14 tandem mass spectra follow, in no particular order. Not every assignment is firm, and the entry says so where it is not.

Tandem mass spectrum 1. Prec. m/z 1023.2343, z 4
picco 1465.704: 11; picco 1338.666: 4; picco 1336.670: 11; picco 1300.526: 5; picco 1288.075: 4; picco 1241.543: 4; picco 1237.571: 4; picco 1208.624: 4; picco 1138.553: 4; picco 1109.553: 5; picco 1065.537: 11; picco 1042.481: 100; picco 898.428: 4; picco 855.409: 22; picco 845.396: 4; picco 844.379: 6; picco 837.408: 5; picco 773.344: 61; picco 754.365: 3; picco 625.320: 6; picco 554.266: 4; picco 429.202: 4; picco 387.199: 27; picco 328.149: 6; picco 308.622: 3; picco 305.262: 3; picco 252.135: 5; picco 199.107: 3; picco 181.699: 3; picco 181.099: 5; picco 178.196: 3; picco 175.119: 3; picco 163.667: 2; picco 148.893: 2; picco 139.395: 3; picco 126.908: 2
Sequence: TPETPVTEPITNGSSAPETPKEESPIVEEPTAPSSDPDR via the M+1 peak
P(correct): 0.65
Also possible: TPETPVTEPITN[Deamidated]GSSAPETPKEESPIVEEPTAPSSDPDR (0.25)
The extra dalton could be deamidation or an isotope peak.
Annotation under the best match: y1+ (175.119); y3+ (387.199); y7+ (773.344); y8+ (844.379); y10+ (1042.481); b2+ (199.107); b3+ (328.149); b4+ (429.202); b6+ (625.320); b8+ (855.409); b10+ (1065.537); b2-H2O+ (181.099); b8-H2O+ (837.408); b26-H2O++ (1336.670)

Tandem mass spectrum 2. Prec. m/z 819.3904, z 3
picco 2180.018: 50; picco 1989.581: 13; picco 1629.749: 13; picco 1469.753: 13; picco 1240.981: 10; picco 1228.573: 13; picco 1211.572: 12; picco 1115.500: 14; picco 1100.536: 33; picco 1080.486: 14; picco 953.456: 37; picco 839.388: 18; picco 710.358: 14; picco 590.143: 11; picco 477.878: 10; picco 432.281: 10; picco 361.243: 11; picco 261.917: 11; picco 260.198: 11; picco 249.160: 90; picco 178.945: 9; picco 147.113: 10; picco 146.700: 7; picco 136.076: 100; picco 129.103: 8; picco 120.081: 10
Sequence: LYN[Deamidated]NLAHC[Carbamidomethyl]QLQFNEYDATLK
P(correct): 0.55
Also possible: LYNN[Deamidated]LAHC[Carbamidomethyl]QLQFNEYDATLK (0.35)
Positional isomers that this scan does not fully resolve.
Annotation under the best match: y1+ (147.113); y2+ (260.198); y3+ (361.243); y4+ (432.281); y8+ (953.456); y9+ (1100.536); y12+ (1469.753); y13+ (1629.749); y18+ (2180.018); b9+ (1115.500); b10+ (1228.573); y1-H2O+ (129.103); b10-NH3+ (1211.572); a2+ (249.160); Imm-F (120.081); Imm-Y (136.076)

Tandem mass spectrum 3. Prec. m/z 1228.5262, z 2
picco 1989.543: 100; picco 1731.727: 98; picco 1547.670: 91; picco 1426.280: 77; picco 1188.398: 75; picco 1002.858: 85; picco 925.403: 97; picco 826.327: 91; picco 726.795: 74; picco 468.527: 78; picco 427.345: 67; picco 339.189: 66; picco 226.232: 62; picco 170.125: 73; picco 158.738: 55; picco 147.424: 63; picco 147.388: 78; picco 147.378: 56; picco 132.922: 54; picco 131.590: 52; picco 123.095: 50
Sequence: LM[Oxidation]NSDFNAEDLTYVETSSSC[Carbamidomethyl]R via the M+1 peak
P(correct): 0.60
Also possible: anything else (0.40)
Annotation: y7+ (826.327); y8+ (925.403); y15+ (1731.727)

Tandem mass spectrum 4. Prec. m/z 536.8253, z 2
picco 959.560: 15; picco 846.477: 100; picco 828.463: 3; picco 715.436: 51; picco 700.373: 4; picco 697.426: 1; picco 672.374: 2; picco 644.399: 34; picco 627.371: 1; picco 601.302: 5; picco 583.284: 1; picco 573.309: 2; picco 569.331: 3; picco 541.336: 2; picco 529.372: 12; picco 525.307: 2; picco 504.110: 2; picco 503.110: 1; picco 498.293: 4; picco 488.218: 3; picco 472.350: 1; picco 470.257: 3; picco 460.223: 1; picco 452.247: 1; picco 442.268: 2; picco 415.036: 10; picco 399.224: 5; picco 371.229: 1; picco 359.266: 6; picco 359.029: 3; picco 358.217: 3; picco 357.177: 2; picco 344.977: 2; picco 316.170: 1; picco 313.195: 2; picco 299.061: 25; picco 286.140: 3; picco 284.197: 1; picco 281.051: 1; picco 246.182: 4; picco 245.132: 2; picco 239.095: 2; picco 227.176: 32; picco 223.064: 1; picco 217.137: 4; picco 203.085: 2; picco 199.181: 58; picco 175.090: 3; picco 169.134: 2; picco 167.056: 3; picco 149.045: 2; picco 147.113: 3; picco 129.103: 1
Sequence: LLMAN[Deamidated]GLLVK
P(correct): 0.99
Also possible: none in contention
Annotation: y1+ (147.113); y2+ (246.182); y3+ (359.266); y4+ (472.350); y5+ (529.372); y6+ (644.399); y7+ (715.436); y8+ (846.477); y9+ (959.560); b2+ (227.176); b3+ (358.217); b6+ (601.302); y1-H2O+ (129.103); y6-NH3+ (627.371); a2+ (199.181); a6+ (573.309); internal-MA-CO (175.090); internal-MA (203.085); internal-LM-CO (217.137); internal-LM (245.132); internal-GLL (284.197); internal-N[Deamidated]GL (286.140); internal-LMA (316.170); internal-AN[Deamidated]GL (357.177); internal-N[Deamidated]GLL (399.224)

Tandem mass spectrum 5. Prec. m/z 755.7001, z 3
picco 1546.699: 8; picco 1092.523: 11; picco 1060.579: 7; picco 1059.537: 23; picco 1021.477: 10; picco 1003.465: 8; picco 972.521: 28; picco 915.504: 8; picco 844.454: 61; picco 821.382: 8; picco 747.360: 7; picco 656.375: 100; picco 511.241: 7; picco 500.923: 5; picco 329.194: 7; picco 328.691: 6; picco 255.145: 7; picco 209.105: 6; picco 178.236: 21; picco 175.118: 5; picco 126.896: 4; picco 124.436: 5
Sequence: NN[Deamidated]GVAHLNAEANSGASTPSLSPR
P(correct): 0.65
Also possible: N[Deamidated]NGVAHLNAEANSGASTPSLSPR (0.15); NNGVAHLN[Deamidated]AEANSGASTPSLSPR (0.10)
Positional isomers that this scan does not fully resolve.
Annotation under the best match: y1+ (175.118); y6+ (656.375); y6++ (328.691); y8+ (844.454); y9+ (915.504); y10+ (972.521); y11+ (1059.537); b8+ (821.382); b10+ (1021.477); b10++ (511.241); b11+ (1092.523); y2-NH3+ (255.145); b10-H2O+ (1003.465); internal-AH (209.105)

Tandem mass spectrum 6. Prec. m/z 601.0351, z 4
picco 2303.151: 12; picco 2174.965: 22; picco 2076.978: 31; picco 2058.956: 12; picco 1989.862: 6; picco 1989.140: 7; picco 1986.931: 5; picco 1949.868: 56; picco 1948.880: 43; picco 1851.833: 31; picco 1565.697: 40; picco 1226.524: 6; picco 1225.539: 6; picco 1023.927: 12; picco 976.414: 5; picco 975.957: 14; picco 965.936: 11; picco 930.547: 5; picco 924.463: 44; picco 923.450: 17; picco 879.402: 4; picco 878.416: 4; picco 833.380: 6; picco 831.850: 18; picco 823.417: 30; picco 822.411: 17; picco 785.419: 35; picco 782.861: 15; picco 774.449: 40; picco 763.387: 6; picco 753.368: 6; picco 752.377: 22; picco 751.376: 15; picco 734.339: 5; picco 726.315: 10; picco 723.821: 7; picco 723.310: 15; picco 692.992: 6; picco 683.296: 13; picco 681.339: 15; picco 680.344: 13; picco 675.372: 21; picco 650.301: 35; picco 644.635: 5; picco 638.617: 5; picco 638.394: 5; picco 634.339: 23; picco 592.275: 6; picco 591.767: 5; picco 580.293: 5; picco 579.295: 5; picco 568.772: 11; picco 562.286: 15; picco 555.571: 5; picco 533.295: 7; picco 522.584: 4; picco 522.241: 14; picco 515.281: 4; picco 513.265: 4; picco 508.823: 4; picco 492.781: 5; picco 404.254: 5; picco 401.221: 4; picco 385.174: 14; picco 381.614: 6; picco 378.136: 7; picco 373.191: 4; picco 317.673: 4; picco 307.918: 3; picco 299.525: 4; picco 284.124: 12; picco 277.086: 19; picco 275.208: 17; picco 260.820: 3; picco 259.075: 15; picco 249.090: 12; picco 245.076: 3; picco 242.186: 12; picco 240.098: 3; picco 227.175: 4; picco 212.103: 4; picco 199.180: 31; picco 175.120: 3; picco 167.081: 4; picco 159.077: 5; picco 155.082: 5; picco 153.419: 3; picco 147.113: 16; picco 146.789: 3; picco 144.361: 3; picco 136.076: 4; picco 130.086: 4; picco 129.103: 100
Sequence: LLKPGETPNKYS[Phospho]DDETEEKK
P(correct): 0.95
Also possible: none in contention
Annotation: y1+ (147.113); y2+ (275.208); y3+ (404.254); y4+ (533.295); y5+ (634.339); y5++ (317.673); y6+ (763.387); y7+ (878.416); y11++ (726.315); y13++ (831.850); y17++ (1023.927); y18+ (2174.965); b2+ (227.175); b6+ (638.394); y1-H2O+ (129.103); y1-NH3+ (130.086); y4-H2O+ (515.281); y6-H2O++ (373.191); y8-NH3+ (976.414); y10-H3PO4+ (1225.539); y12-H3PO4++ (734.339); y13-H3PO4++ (782.861); y14-H3PO4++ (833.380); y17-H3PO4+ (1948.880); y18-H3PO4+ (2076.978); b13-H2O++ (753.368); b16-NH3+ (1851.833); a2+ (199.180); internal-PGE (284.124); internal-PGET (385.174); Imm-Y (136.076); y17-H3PO4+ iso1 (1949.868)

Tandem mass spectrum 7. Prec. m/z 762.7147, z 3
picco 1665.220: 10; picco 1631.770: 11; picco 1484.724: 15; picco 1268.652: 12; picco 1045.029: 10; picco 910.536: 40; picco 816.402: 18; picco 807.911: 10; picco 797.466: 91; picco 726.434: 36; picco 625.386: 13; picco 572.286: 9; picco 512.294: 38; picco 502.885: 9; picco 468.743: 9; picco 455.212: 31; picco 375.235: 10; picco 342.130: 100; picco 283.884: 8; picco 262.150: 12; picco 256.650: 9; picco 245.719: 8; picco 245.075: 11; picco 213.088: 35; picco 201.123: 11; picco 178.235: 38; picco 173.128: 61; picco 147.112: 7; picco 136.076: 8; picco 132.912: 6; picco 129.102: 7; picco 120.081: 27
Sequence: SLPDEIFSEN[Deamidated]NELATLHISR
P(correct): 0.55
Also possible: SLPDEIFSENN[Deamidated]ELATLHISR (0.40)
Positional isomers that this scan does not fully resolve.
Annotation under the best match: y2+ (262.150); y3+ (375.235); y4+ (512.294); y4++ (256.650); y5+ (625.386); y6+ (726.434); y7+ (797.466); y8+ (910.536); y11+ (1268.652); y13+ (1484.724); y14+ (1631.770); y14++ (816.402); b2+ (201.123); a2+ (173.128); internal-PD (213.088); internal-DE (245.075); internal-PDE (342.130); internal-LPDE (455.212); Imm-F (120.081)

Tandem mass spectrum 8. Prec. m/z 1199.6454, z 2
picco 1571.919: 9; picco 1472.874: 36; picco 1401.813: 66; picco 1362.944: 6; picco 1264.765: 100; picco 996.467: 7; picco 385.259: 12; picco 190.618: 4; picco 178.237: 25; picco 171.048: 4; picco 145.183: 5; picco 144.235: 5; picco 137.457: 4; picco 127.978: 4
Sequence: IGDYDYVVAHPNIITELVPIR via the M+1 peak
P(correct): 0.90
Also possible: none in contention
Annotation: y3+ (385.259); y11+ (1264.765); y12+ (1401.813); y13+ (1472.874); y14+ (1571.919); b9+ (996.467)

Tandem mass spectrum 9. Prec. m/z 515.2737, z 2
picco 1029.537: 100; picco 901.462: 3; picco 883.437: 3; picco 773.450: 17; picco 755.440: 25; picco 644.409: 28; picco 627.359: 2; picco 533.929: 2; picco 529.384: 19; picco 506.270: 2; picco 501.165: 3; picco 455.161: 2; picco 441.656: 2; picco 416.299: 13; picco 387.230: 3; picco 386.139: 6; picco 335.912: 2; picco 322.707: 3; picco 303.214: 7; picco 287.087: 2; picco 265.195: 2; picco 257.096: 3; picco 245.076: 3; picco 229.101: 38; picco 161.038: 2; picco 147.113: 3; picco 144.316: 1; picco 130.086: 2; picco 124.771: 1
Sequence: C[Pyro-carbamidomethyl]IEDLLRK
P(correct): 0.75
Also possible: anything else (0.25)
Annotation: y1+ (147.113); y2+ (303.214); y3+ (416.299); y4+ (529.384); y4++ (265.195); y5+ (644.409); y5++ (322.707); y6+ (773.450); y6++ (387.230); b2+ (257.096); b3+ (386.139); b4+ (501.165); b7+ (883.437); y1-NH3+ (130.086); y6-H2O+ (755.440); a2+ (229.101); prec-H2O++ (506.270); prec+ (1029.537); internal-ED (245.076)

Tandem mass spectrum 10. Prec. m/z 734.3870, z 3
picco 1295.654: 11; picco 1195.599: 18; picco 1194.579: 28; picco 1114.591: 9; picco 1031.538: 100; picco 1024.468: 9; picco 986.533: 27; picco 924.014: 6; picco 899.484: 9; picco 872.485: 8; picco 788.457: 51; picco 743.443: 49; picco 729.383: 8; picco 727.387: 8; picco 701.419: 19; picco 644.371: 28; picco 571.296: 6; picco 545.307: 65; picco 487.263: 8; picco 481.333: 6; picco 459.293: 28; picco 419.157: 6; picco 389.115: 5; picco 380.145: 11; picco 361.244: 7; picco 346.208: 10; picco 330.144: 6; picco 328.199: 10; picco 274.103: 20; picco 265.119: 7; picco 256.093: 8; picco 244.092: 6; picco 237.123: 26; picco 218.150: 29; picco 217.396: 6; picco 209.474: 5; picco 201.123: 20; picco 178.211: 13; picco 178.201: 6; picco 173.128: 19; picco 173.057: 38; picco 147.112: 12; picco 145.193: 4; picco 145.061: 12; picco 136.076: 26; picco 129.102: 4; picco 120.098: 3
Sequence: TVTTTAATPEIQNEVVPATTR via the M+1 peak
P(correct): 0.90
Also possible: none in contention
Annotation: y5+ (545.307); y6+ (644.371); y7+ (743.443); y8+ (872.485); y9+ (986.533); y10+ (1114.591); y13++ (727.387); y17++ (899.484); b2+ (201.123); b8-H2O+ (729.383); a2+ (173.128)

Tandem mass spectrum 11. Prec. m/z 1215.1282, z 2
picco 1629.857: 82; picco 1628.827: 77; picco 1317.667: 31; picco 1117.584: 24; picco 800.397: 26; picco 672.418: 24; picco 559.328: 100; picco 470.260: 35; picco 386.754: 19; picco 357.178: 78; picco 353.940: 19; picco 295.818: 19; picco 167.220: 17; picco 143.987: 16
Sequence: VEQLVC[Carbamidomethyl]APLTSISDQDLPAIMK via the M+1 peak
P(correct): 0.90
Also possible: none in contention
Annotation: y5+ (559.328); y6+ (672.418); y12+ (1317.667); y15+ (1628.827); b3+ (357.178); b4+ (470.260); b7+ (800.397)

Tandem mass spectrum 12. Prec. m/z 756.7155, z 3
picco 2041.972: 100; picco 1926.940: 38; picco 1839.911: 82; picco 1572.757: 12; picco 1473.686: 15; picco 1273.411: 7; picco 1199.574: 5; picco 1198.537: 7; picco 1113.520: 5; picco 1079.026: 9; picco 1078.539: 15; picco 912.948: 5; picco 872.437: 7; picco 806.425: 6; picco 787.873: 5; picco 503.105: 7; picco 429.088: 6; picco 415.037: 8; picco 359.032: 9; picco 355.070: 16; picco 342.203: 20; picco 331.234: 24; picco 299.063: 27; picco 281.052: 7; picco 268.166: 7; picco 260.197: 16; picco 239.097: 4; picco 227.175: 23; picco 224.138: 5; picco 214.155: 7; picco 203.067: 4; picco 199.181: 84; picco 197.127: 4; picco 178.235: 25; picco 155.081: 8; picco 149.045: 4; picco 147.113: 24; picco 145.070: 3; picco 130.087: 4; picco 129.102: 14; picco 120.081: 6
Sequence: ILDSPGIVFQSGPESDSSVALK + a sodium ion in place of a proton (+21.982 Da) (site open)
P(correct): 0.40
Also possible: anything else (0.60)
Annotation: y1+ (147.113); y2+ (260.197); y3+ (331.234); y8+ (806.425); y14+ (1473.686); y15+ (1572.757); y18+ (1839.911); y19+ (1926.940); y20+ (2041.972); b2+ (227.175); b3+ (342.203); y1-H2O+ (129.102); y1-NH3+ (130.087); a2+ (199.181); internal-PG (155.081); internal-DS (203.067); internal-PGI (268.166); Imm-F (120.081)

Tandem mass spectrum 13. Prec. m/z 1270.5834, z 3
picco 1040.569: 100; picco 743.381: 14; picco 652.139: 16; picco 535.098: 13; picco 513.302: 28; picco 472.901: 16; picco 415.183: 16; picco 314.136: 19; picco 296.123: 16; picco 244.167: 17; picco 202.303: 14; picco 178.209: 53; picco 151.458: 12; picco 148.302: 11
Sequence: TSPSETVVYSNALEHFEFADEGDQDPSLETPATPK via the M+1 peak
P(correct): 0.60
Also possible: anything else (0.40)
Annotation: y2+ (244.167); y5+ (513.302); y7+ (743.381); y10+ (1040.569); internal-PSE-H2O (296.123); internal-PSE (314.136); internal-PSET (415.183)

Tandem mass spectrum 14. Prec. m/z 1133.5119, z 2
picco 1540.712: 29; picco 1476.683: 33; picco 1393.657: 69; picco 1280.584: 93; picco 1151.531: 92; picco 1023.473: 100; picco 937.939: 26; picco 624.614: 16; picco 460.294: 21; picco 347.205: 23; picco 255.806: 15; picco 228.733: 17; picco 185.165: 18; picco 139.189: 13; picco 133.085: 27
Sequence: LVDPDGEM[Oxidation]LEQSW[Dioxidation]EEIATR
P(correct): 0.35
Also possible: anything else (0.65)
Annotation: y3+ (347.205); y4+ (460.294); y8+ (1023.473); y9+ (1151.531); y10+ (1280.584); y11+ (1393.657); y12+ (1540.712); a2+ (185.165)

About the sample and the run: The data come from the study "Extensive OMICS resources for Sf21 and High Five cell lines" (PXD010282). Species in the dataset: Spodoptera frugiperda and Trichoplusia ni. Digested with trypsin. Peaks come from MaxQuant's processed lists, in which most multiply charged fragments are given as 1+.